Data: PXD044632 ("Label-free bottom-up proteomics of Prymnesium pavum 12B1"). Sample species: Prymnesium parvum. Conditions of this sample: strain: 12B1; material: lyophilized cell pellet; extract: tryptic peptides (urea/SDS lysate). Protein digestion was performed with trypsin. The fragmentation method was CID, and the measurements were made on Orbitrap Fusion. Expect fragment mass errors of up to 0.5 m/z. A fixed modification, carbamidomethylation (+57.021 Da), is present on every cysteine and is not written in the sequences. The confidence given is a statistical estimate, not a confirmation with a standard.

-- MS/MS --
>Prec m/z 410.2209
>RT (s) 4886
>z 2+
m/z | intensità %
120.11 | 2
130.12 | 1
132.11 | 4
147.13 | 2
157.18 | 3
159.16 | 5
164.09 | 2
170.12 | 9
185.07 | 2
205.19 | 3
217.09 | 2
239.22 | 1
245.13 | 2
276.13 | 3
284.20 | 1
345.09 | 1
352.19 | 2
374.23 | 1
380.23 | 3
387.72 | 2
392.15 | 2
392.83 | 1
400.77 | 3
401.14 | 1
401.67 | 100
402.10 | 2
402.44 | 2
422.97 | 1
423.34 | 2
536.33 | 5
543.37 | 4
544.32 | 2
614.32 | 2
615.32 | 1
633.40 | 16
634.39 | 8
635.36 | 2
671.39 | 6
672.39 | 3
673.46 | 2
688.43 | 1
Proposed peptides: {"LACAKEK": "80%"}
What each peak is: y(1) at 147.13 | y(2) at 276.13 | b(2) at 185.07 | a(2) at 157.18 | prec-18^2+ at 401.67